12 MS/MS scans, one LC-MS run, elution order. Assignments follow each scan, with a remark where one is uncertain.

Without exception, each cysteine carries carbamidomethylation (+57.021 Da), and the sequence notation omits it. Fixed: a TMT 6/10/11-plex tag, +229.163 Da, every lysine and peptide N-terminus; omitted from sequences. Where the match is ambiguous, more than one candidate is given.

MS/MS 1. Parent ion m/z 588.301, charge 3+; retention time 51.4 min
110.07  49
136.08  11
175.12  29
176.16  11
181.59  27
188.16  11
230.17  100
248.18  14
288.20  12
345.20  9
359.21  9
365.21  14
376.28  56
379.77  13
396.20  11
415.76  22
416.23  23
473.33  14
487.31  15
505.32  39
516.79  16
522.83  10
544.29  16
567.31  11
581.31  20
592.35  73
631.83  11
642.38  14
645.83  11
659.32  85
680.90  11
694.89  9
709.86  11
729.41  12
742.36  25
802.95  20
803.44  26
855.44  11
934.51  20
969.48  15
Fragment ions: Imm-H (110.07); intact tag (230.17); b(1) (345.20); y(4)++ (365.21); y(1) (376.28); b(2) (416.23); y(2)-H2O (487.31); y(2) (505.32); b(3) (544.29); y(3) (592.35); b(4) (659.32); y(4) (729.41); b(5)-CH4SO (742.36); b(6)-CH4SO (855.44); b(7)-CH4SO (969.48)
Peptide call: DAQDM[Oxidation]LNHSEK via the M+1 peak
Confidence: 0.99
Backbone bonds with an ion: 8 of 10

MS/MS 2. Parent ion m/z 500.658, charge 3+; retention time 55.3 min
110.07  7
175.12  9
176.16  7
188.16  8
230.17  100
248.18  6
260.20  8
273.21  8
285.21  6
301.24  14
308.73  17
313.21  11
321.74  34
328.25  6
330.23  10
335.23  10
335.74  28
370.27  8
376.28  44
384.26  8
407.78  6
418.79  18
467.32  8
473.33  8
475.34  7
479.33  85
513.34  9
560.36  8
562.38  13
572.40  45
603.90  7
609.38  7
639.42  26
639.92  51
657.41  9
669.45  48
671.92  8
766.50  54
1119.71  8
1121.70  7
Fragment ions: intact tag (230.17); y(4)++ (335.23); y(1) (376.28); y(2) (475.34); precursor-CH4SO+++ (479.33); y(6)++ (562.38); y(3) (572.40); y(4) (669.45); y(5) (766.50)
Peptide call: M[Oxidation]KPPPVK
Confidence: 0.99
Backbone bonds with an ion: 6 of 6
Termini: one end was not made by the enzyme

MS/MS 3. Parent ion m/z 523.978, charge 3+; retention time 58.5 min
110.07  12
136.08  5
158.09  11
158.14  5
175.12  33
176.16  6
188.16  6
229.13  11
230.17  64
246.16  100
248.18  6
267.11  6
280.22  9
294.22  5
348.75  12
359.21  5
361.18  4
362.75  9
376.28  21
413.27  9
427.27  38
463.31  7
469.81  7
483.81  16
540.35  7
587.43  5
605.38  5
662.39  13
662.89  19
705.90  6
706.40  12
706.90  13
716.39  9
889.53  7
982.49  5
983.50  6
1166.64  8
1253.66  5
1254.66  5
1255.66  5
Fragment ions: Imm-H (110.07); y(1)-NH3 (158.09); y(1) (175.12); y(2)-NH3 (229.13); intact tag (230.17); y(2) (246.16); internal HE (267.11); b(1)++ (294.22); y(3) (361.18); b(2)++ (362.75); b(3)++ (427.27); b(4)++ (483.81); b(5)++ (540.35); b(1) (587.43); b(7)++ (662.39); b(7)++ 13C (662.89); y(6) (716.39); y(8) (982.49); y(8) 13C (983.50)
Peptide call: KHELLEDAR via the M+1 peak
Confidence: 0.99
Backbone bonds with an ion: 8 of 8

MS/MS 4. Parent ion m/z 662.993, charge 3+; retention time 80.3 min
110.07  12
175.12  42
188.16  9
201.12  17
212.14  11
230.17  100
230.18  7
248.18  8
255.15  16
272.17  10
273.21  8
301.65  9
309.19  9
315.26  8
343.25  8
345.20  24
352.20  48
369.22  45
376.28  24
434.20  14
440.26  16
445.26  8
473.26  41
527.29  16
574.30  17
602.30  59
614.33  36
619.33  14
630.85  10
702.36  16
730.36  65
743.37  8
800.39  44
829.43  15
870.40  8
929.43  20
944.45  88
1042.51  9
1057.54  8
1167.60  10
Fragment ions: y(1) (175.12); intact tag (230.17); y(2)-NH3 (255.15); y(2) (272.17); b(1) (345.20); y(3)-NH3 (352.20); y(3) (369.22); y(4) (440.26); a(2) (445.26); b(2) (473.26); y(5) (527.29); a(3) (574.30); b(3) (602.30); y(6) (614.33); a(4) (702.36); b(4) (730.36); y(7) (743.37); y(8) (800.39); b(5) (829.43); y(9) (929.43); b(6) (944.45); y(10) (1042.51); b(7) (1057.54)
Peptide call: DQEQVDLEGESSAPPR via the M+1 peak
Confidence: 0.99
Backbone bonds with an ion: 15 of 15

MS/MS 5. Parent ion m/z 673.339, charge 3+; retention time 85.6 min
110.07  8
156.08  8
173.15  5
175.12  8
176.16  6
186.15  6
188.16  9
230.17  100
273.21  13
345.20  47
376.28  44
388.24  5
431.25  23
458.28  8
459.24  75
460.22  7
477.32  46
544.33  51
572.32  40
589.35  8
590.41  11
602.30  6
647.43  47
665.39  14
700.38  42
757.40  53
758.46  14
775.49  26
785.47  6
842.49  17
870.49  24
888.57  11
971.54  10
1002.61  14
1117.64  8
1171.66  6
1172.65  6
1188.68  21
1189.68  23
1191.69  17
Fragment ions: y(1) (175.12); intact tag (230.17); b(2) (458.28)
Peptide call: IDQSNSQETESLSPPR via the M+1 peak
Confidence: 0.25

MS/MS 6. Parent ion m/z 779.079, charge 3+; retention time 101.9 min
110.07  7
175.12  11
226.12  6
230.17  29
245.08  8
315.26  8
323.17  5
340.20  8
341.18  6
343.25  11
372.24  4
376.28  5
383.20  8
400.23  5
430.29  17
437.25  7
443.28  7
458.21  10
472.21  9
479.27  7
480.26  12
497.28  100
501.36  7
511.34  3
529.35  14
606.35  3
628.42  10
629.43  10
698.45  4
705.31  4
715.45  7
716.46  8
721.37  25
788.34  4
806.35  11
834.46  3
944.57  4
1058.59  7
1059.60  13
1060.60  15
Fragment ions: Imm-H (110.07); intact tag (230.17); y(1) (376.28); b(6)++ (472.21); b(4) (705.31); b(5)-H2O (788.34); b(5) (806.35)
Peptide call: EEGCTHIIVTTACGSLK via the M+1 peak
Confidence: 0.80

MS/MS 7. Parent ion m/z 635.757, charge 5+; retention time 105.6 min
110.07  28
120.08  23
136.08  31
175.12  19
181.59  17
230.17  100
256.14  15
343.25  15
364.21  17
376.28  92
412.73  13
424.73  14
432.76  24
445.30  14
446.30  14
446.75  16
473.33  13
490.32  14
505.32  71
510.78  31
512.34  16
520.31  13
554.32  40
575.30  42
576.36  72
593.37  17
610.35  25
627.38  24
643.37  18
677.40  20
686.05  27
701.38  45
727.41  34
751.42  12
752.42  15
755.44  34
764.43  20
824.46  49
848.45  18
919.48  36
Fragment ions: Imm-H (110.07); Imm-F (120.08); intact tag (230.17); b(1) (343.25); y(1) (376.28); b(5)++ (446.75); b(2) (490.32); y(2) (505.32); b(6)++ (510.78); internal PGK (512.34); b(10)+++ (554.32); b(7)++ (575.30); y(3) (576.36); b(12)+++ (610.35); b(3) (627.38); b(13)+++ (643.37); y(4) (677.40); b(14)+++ (686.05); b(4) (755.44); y(5) (764.43)
Peptide call: LFHQHQEPGKPAVQAPWSTAEK via the M+1 peak
Confidence: 0.99
Backbone bonds with an ion: 16 of 21

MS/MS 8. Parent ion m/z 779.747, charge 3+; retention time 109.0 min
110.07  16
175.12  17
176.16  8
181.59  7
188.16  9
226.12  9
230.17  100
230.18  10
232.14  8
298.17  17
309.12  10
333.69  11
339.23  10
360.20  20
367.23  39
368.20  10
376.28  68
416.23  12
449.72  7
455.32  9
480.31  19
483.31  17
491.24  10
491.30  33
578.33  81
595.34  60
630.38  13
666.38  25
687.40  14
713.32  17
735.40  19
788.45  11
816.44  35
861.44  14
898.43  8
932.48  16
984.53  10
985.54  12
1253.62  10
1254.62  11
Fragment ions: Imm-H (110.07); y(1) (175.12); intact tag (230.17); y(2) (232.14); a(3) (455.32); b(3) (483.31); b(4) (630.38); b(5) (687.40); a(6) (788.45); b(6) (816.44); y(9) (861.44); y(10) (932.48); b(8) (984.53); b(8) 13C (985.54); y(13) (1253.62); y(13) 13C (1254.62)
Peptide call: GPVFGEPAVPSHASGVSLGEGR via the M+1 peak
Confidence: 0.90
Backbone bonds with an ion: 10 of 21

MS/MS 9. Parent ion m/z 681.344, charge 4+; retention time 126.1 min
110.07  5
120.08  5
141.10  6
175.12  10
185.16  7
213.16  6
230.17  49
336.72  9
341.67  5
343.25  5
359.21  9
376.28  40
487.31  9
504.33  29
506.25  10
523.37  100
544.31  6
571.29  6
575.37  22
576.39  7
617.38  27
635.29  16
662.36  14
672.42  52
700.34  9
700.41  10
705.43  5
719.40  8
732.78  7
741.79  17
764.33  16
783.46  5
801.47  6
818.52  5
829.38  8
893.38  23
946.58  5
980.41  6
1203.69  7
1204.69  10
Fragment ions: internal LV-CO (185.16); internal LV (213.16); intact tag (230.17); y(4)++ (336.72); b(1) (359.21); y(1) (376.28); y(2)-NH3 (487.31); y(2) (504.33); b(2) (506.25); b(3)-CH4SO (571.29); y(3) (575.37); b(3) (635.29); y(4) (672.42); b(4)-CH4SO (700.34); b(4) (764.33); y(5)-H2O (783.46); y(5) (801.47); b(5)-CH4SO (829.38); b(5) (893.38); b(6) (980.41)
Peptide call: EM[Oxidation]EEESTDDNGILVLEPAQK via the M+1 peak
Confidence: 0.99
Backbone bonds with an ion: 11 of 19

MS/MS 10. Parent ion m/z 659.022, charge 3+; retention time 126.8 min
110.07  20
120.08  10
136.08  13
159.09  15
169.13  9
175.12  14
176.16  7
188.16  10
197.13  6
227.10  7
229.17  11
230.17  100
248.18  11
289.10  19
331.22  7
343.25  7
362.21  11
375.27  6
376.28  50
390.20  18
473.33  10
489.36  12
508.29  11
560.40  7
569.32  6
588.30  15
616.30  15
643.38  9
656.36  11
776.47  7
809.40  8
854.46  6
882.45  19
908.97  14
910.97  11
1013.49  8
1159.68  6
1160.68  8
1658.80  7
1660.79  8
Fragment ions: Imm-W (159.09); intact tag (230.17); y(1) (376.28); y(2) (489.36); y(3) (560.40); b(4) (569.32); b(5) (656.36); y(5) (776.47); a(7) (854.46); b(7) (882.45); b(8) (1013.49)
Peptide call: PGANSPEMWSEAIK
Confidence: 0.90
Backbone bonds with an ion: 8 of 13

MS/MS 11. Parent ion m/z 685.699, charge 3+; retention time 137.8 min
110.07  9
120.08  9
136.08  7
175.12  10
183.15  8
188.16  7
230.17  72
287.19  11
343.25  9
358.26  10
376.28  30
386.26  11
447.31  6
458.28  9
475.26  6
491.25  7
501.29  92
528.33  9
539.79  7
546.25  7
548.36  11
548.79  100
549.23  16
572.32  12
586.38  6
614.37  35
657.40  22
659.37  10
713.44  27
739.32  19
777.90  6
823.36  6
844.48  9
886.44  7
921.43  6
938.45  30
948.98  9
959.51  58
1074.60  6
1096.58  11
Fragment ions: intact tag (230.17); b(1) (287.19); a(2) (358.26); y(1) (376.28); b(2) (386.26); y(2) (447.31); b(3) (501.29); y(9)-H2O++ (539.79); y(3) (548.36); y(9)++ (548.79); internal PLGGSD[Cation:Na] (549.23); a(4) (586.38); b(4) (614.37); b(5) (713.44); y(13)++ (777.90); b(6) (844.48); y(7) (886.44); b(7) (959.51); y(9) (1096.58)
Peptide call: GVDIVMDPLGGSDTAK + a sodium ion in place of a proton (+21.982 Da) (site open)
Confidence: 0.90

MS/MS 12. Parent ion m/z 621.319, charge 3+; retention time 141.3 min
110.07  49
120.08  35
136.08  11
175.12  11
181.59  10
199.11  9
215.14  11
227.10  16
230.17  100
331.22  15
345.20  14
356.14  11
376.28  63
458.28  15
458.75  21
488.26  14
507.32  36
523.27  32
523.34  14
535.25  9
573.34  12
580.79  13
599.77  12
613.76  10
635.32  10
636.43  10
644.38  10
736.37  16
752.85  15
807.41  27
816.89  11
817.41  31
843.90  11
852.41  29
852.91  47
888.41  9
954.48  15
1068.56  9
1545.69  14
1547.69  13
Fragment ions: Imm-F (120.08); intact tag (230.17); b(1) (331.22); y(1) (376.28); y(5)++ (458.75); y(6)++ (523.27); y(2) (523.34); b(3) (573.34); y(7)++ (580.79); y(3) (636.43); b(5) (817.41)
Peptide call: TLEEDEEELFK plus a sodium ion in place of a proton (+21.982 Da), site not determined
Confidence: 0.90

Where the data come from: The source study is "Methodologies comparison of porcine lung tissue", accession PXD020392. Organism: Sus scrofa domesticus. Experimental condition: material: lung tissue; tmt mix: control and hydrogen sulfide inhalation lung samples; fraction: fraction 4. Protease for the digest: trypsin. The measurements used Orbitrap Fusion Lumos as the mass spectrometer and HCD for fragmentation.